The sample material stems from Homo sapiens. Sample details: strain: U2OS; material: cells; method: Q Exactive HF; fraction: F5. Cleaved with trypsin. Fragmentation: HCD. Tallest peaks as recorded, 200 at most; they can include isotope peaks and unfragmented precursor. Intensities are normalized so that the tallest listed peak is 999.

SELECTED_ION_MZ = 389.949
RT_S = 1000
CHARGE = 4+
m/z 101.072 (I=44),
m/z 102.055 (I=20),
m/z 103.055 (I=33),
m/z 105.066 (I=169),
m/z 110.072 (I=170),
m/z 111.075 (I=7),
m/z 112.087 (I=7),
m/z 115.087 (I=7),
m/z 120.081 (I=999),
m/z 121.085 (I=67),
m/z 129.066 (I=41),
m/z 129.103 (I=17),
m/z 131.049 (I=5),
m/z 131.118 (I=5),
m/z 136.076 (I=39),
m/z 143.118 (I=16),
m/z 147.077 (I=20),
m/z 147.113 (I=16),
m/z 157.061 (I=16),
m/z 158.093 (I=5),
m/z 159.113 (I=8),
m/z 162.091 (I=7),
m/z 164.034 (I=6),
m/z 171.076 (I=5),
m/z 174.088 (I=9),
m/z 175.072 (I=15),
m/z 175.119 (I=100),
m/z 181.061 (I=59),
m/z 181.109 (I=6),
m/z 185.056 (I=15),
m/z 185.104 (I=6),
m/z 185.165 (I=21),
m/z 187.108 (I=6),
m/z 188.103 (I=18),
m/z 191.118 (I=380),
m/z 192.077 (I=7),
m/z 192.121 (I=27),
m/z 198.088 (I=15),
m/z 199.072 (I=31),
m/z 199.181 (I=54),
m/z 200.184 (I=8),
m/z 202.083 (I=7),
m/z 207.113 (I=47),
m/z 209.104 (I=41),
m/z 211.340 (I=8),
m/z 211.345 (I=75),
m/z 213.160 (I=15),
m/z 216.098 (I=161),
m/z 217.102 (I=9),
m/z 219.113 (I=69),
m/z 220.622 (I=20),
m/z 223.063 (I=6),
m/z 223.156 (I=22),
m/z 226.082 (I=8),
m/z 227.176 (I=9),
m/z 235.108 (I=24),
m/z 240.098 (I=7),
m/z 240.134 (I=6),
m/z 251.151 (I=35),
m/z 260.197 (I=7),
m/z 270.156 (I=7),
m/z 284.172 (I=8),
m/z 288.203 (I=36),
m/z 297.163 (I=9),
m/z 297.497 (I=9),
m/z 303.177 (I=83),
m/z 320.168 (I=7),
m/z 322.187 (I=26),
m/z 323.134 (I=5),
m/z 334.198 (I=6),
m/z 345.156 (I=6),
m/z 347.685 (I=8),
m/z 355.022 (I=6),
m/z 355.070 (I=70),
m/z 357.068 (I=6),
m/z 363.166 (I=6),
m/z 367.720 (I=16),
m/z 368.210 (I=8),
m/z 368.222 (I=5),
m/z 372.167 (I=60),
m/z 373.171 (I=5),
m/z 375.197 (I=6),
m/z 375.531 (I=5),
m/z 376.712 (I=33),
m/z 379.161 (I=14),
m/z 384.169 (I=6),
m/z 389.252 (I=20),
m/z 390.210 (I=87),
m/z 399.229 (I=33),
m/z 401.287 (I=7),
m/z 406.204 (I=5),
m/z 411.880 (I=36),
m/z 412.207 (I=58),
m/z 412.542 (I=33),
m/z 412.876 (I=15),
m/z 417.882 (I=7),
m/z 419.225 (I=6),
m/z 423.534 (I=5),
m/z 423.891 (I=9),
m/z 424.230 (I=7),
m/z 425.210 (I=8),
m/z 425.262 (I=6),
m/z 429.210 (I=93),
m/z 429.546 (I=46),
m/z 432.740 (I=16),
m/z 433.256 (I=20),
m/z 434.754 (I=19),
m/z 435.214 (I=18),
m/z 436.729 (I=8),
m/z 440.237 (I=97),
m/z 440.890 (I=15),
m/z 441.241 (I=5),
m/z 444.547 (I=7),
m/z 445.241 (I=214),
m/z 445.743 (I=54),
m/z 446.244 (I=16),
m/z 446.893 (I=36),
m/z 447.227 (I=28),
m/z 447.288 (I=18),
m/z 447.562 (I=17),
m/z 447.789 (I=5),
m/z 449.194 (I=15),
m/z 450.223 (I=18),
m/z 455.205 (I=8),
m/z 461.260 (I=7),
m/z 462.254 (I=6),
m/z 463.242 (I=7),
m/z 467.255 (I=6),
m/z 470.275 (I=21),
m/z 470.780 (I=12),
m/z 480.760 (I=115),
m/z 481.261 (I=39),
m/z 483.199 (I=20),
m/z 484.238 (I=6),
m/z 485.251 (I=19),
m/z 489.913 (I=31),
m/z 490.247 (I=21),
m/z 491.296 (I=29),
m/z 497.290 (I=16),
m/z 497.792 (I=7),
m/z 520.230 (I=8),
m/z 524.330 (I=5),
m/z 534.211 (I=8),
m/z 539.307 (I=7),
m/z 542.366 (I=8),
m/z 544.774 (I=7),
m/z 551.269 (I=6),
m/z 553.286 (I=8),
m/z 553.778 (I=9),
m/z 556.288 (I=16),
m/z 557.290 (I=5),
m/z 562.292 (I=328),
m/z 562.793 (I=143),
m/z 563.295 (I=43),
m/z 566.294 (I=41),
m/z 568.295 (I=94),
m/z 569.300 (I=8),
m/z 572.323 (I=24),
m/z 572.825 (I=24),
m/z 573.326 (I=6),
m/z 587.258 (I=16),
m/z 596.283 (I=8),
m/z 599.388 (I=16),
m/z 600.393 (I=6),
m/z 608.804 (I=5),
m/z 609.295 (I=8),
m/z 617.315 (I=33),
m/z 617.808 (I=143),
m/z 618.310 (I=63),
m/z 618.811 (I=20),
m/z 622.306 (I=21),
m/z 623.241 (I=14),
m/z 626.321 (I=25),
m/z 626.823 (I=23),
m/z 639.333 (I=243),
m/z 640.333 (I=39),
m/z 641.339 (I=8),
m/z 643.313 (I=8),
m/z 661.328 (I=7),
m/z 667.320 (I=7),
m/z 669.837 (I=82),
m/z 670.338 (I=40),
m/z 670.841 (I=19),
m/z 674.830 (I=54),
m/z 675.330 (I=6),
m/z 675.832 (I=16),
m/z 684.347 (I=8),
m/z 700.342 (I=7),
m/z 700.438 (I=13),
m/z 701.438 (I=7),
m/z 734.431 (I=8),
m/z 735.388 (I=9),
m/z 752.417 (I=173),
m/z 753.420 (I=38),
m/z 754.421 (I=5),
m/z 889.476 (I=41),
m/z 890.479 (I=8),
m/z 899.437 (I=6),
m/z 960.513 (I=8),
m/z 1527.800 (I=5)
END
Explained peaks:
y1 +R: 175.119
y2 +Q: 303.177
y3 +H: 440.237
y3²⁺: 220.622
y4 +Q: 568.295
y5 +A: 639.333
y5²⁺: 320.168
y6 +L: 752.417
y6²⁺: 376.712
y7 +H: 889.476
y7²⁺: 445.241
y7³⁺: 297.163
y8 +A: 960.513
y8²⁺: 480.760
y9²⁺ +Y: 562.292
y9³⁺: 375.197
y10²⁺ +Q: 626.321
y10³⁺: 417.882
y11²⁺ +S: 669.837
y11³⁺: 446.893
b2 +AF: 219.113
y1-NH3: 158.093
y4-NH3: 551.269
y5-NH3: 622.306
y6-NH3: 735.388
y7-NH3²⁺: 436.729
y9-NH3²⁺: 553.778
y10-NH3²⁺: 617.808
y11-NH3²⁺: 661.328
a2: 191.118
internal AH-CO: 181.109
internal SQ-CO: 188.103
internal SQ-H2O: 198.088
internal FS-CO: 207.113
internal AH: 209.104
internal SQ: 216.098
internal HL-CO: 223.156
internal FS: 235.108
internal HL: 251.151
internal AHL: 322.187
internal FSQ-H2O: 345.156
internal FSQ: 363.166
internal YAH: 372.167
internal SQY: 379.161
internal YAHL: 485.251
immonium Q: 101.072
immonium H: 110.072
immonium R-NH3: 112.087
immonium F: 120.081
immonium Y: 136.076
immonium H+i: 111.075
immonium F+i: 121.085
a2+i: 192.121
internal SQ+i: 217.102
y7³⁺+i: 297.497
internal YAH+i: 373.171
y9³⁺+i: 375.531
y3+i: 441.241
y7²⁺+i: 445.743
y7²⁺+2i: 446.244
y11³⁺+i: 447.227
y11³⁺+2i: 447.562
y8²⁺+i: 481.261
y9²⁺+i: 562.793
y9²⁺+2i: 563.295
y4+i: 569.300
y10-NH3²⁺+i: 618.310
y10-NH3²⁺+2i: 618.811
y10²⁺+i: 626.823
y5+i: 640.333
y5+2i: 641.339
y11²⁺+i: 670.338
y11²⁺+2i: 670.841
y6+i: 753.420
y6+2i: 754.421
y7+i: 890.479
What it could be:
* AFSQYAHLAQHQR [99%]
Monoisotopic mass: 1555.7644 Da
Explained intensity: 69%
Bond coverage: 11 of 12
From protein: Zinc finger protein 583 (ZNF583, Q96ND8)
Taxon: Homo sapiens
Measured neutral mass: 1555.767 Da